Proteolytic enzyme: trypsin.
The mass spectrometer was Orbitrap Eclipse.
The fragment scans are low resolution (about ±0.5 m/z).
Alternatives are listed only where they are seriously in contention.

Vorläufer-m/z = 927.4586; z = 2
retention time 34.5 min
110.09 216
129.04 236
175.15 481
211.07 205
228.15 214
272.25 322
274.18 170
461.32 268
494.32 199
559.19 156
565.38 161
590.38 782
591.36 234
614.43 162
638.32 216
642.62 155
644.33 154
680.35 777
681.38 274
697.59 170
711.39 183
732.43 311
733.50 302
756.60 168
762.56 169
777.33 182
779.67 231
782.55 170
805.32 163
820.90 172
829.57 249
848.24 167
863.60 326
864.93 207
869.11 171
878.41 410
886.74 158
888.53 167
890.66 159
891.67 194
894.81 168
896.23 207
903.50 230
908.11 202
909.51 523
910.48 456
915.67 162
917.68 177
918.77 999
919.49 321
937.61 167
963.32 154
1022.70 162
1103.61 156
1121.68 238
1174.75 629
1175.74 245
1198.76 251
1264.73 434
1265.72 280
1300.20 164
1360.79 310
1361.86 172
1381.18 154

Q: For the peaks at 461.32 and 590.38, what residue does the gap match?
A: The observed gap, 129.06, agrees with the residue mass of glutamate (E), 129.04.

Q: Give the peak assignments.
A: y1 +R 175.15 | y4 +ANT 461.32 | y5 +E 590.38 | y8 +IVD 917.68 | y11 +VSA 1174.75 | y13 +AD 1360.79 | b2 +AR 228.15 | b4 +HE 494.32 | b5 +A 565.38 | b6 +D 680.35 | b9 +VSA 937.61 | b12 +IVD 1264.73 | b13^2 +E 697.59 | b7-NH3 762.56 | a11 1121.68 | prec-H2O^2 918.77 | imm(H) 110.09 | y5 13C 591.36 | b6 13C 681.38 | y11 13C 1175.74 | b12 13C 1265.72 | y13 13C 1361.86

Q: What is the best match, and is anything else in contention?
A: ARHEADVSAIVDEANTR
Estimated probability: 99%
Competing matches: n/a